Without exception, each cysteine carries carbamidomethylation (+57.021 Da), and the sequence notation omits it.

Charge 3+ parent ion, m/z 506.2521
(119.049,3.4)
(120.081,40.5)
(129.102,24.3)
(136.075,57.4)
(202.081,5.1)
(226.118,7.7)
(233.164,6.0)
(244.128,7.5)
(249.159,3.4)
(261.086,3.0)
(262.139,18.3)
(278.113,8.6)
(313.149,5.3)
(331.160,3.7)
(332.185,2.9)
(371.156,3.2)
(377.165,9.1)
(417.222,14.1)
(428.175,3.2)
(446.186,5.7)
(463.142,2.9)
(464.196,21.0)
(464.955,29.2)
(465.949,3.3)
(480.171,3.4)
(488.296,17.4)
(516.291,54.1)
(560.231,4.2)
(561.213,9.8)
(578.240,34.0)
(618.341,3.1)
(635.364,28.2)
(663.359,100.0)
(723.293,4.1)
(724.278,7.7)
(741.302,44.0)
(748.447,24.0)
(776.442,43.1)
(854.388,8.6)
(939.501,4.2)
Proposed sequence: RPYVFIYNSDKD
Confidence: 0.99
Molecular formula: C70H101N17O21 | Calculated monoisotopic mass: 1515.7358 Da | Explained intensity: 87% | Cleavages seen: 8 of 11 | Protein match: Kinesin-like protein KIF1B (KIF1B, O60333) | Protein positions: 1727-1738 | Species: Homo sapiens | Neutral mass: 1515.734 Da | Residues the ladder does not order: R1-Y3, K11-D12
Interpreted peaks: 262.14 is y2 | 377.17 is y3 | 464.20 is y4 | 578.24 is y5 | 741.30 is y6 | 371.16 is y6++ | 854.39 is y7 | 417.22 is b3 | 516.29 is b4 | 663.36 is b5 | 332.19 is b5++ | 776.44 is b6 | 939.50 is b7 | 244.13 is y2-H2O | 446.19 is y4-H2O | 560.23 is y5-H2O | 561.21 is y5-NH3 | 723.29 is y6-H2O | 724.28 is y6-NH3 | 488.30 is a4 | 635.36 is a5 | 748.45 is a6 | 202.08 is NS internal | 278.11 is YN internal | 313.15 is SDK-H2O internal | 331.16 is SDK internal | 480.17 is YNSD internal | 120.08 is immonium F | 136.08 is immonium Y

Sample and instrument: This sample is of Homo sapiens origin. Fragmentation type: HCD.